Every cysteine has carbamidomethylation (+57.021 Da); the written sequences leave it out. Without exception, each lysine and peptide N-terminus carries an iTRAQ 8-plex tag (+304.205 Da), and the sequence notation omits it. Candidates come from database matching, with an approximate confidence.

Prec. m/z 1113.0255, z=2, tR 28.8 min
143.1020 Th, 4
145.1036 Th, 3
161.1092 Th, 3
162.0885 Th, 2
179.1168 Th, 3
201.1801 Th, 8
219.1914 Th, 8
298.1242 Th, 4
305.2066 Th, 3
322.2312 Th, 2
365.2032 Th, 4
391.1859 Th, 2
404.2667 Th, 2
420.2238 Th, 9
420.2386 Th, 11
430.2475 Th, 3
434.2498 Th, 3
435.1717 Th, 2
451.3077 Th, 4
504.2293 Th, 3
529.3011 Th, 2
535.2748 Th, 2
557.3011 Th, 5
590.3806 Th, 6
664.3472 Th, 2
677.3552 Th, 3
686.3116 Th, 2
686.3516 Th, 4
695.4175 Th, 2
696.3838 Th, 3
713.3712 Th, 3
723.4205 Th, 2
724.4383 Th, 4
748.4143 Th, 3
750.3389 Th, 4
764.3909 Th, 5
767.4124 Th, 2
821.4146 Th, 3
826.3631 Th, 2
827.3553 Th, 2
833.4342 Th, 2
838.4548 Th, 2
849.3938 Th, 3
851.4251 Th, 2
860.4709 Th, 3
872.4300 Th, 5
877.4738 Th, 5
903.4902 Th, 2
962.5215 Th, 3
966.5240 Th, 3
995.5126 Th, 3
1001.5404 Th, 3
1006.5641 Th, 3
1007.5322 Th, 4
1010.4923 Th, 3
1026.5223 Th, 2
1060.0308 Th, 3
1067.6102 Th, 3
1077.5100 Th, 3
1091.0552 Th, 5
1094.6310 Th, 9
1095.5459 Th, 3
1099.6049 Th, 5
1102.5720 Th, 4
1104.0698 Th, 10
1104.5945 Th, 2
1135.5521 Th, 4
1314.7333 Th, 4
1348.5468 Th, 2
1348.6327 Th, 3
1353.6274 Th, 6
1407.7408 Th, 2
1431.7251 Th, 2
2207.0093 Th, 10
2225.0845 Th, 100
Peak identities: 677.36 [y6]; 764.39 [y7 +S]; 877.47 [y8 +I]; 1135.55 [y10 +EE]; 1353.63 [y12 +SM]; 420.24 [b1 +D]; 557.30 [b2 +H]; 686.35 [b3 +E]; 872.43 [b4 +W]; 826.36 [y14-NH3++]; 529.30 [a2]
Matches:
1) DHEWSMEEISSSLTNR (fairly confident)
PTMs: only the fixed ones | Monoisotopic mass: 2224.0373 Da | Precursor error: -0.4 ppm | Share of listed intensity explained: 14% | Bond coverage: 8 of 15 | Protein: 1,4-alpha-glucan-branching enzyme 1, chloroplastic/amyloplastic (Ahy_A07g034846, A0A445CD40) | Location: 513-528 | Taxon: Arachis hypogaea | Observed mass: 2224.036 Da | Order not fixed by the main ion series: S5-M6, S11-R16

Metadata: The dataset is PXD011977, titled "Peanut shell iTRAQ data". Source species: Arachis hypogaea. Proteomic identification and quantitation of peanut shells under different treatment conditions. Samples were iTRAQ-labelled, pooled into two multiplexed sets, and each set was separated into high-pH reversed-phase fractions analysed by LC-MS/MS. Sample conditions: run type: fraction series; material: shell; extract: high-pH reversed-phase peptide fraction; itraq channels: mixed treatment conditions. The protease here was trypsin. The instrument used was TripleTOF 5600.